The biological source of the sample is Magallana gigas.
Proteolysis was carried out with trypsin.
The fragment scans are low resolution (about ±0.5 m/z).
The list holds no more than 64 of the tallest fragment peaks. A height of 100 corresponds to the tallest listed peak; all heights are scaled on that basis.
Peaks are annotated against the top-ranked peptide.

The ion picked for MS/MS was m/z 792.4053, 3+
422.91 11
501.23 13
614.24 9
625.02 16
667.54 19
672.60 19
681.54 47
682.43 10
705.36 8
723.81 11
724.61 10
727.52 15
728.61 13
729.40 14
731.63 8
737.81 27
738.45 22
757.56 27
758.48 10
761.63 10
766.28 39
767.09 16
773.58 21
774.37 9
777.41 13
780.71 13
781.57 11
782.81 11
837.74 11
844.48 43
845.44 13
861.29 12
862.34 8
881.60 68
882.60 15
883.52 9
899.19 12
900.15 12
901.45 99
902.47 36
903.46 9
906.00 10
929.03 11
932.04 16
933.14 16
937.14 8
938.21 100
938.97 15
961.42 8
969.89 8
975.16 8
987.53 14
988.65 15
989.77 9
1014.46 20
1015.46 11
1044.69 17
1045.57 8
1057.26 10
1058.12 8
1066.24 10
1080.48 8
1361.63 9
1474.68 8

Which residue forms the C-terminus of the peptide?
Lysine, K.

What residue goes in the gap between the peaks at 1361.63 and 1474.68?
Subtraction gives 113.05, which matches the residue mass of leucine or isoleucine (L/I) (113.08).

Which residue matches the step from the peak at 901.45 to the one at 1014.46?
The separation is 113.01, consistent with leucine or isoleucine (L/I) at residue mass 113.08.

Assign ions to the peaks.
y8+: 844.48
y8++: 422.91
y9+: 901.45
y10+: 1014.46
y14++: 773.58
y16++: 881.60
y17++: 938.21
y18++: 987.53
y19++: 1044.69
b5+: 501.23
b6+: 614.24
b11++: 625.02
b12+: 1361.63
b12++: 681.54
b13+: 1474.68
b13++: 737.81
b14++: 766.28
b14-H2O++: 757.56
y8+ M+1: 845.44
y9+ M+1: 902.47
y10+ M+1: 1015.46

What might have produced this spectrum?
TGENVISEFRDLIGPTAVEEAK
Confidence: 0.99

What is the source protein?
Thioredoxin domain-containing protein 3-like protein (CGI_10014958, K1QZ84), residues 237 to 258; the same sequence is also encoded elsewhere (other genes: 6).

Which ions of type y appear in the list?
y8, y9, y10, y14, y16, y17, y18 and y19.